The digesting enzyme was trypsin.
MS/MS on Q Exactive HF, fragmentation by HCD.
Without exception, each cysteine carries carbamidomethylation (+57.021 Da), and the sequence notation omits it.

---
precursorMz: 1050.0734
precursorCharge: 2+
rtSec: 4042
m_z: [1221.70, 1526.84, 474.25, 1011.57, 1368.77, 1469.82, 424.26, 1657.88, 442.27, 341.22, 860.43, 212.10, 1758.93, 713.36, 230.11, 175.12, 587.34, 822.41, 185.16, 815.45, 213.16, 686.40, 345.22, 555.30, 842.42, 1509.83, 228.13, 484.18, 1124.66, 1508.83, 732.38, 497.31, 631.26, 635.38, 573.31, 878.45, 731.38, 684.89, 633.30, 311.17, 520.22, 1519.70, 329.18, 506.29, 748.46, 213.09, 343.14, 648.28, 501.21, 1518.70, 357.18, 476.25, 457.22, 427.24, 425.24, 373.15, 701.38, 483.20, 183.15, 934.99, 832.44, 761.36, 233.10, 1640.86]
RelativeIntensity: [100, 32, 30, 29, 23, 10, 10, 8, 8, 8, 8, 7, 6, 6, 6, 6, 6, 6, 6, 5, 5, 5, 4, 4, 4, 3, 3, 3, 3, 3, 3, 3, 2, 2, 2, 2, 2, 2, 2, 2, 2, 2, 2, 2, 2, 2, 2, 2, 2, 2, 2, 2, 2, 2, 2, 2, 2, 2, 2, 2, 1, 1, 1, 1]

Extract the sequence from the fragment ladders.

Precursor record: m/z 1050.0734 | charge 2+ | neutral mass 2098.132 Da.

Start at 19.018 (water plus a proton) and follow the y series from the C-terminus:
y1 175.12: +156.10 = R
y 474.25: +299.13 = an open gap
y 587.34: +113.09 = L/I
y 686.40: +99.06 = V
y 815.45: +129.05 = E
y 1011.57: +196.12 = perhaps P + V (order unknown)
y 1124.66: +113.09 = L/I
y 1221.70: +97.04 = P
y 1368.77: +147.07 = F
y 1469.82: +101.05 = T
y 1526.84: +57.02 = G
y 1657.88: +131.04 = M
y 1758.93: +101.05 = T
Final y -> MH+: 340.21 = an open gap

b ions read from the N-terminal end; the starting point is a proton (1.007):
b2 213.16: +212.15 = perhaps L/I + V (order unknown)
b3 341.22: +128.06 = Q
b4 442.27: +101.05 = T
b5 573.31: +131.04 = M
b7 731.38: +158.07 = perhaps A + S, or G + T (order unknown)
b8 878.45: +147.07 = F

The steps fix (212.15 Da)QTMGTFPL(196.12 Da)EVL(299.13 Da)R, where a mass stands for residues that they leave open. Leu and Ile weigh the same, so both are written L.

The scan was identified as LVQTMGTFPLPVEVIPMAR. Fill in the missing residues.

LV weighs 212.152, for the gap of 212.15.
PV weighs 196.121, for the gap of 196.12.
PMA weighs 299.130, for the gap of 299.13.
The whole peptide comes to 2098.132 Da, against 2098.132 measured.

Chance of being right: 0.99
Interpreted peaks: 175.12 y1, 185.16 a2, 212.10 QT-H2O internal, 213.16 b2, 228.13 VQ internal, 230.11 QT internal, 233.10 TM internal, 311.17 VQT-H2O internal, 329.18 VQT internal, 341.22 b3, 424.26 b4-H2O, 425.24 b4-NH3, 442.27 b4, 457.22 y4-NH3, 474.25 y4, 506.29 y9²⁺, 555.30 b5-H2O, 573.31 b5, 587.34 y5, 635.38 PLPVEV internal, 684.89 y12²⁺, 686.40 y6, 713.36 b7-H2O, 731.38 b7, 815.45 y7, 860.43 b8-H2O, 878.45 b8, 934.99 y17-H2O²⁺, 1011.57 y9, 1124.66 y10, 1221.70 y11, 1368.77 y12, 1469.82 y13, 1508.83 y14-H2O, 1509.83 y14-H2O isotope, 1526.84 y14, 1640.86 y15-NH3, 1657.88 y15, 1758.93 y16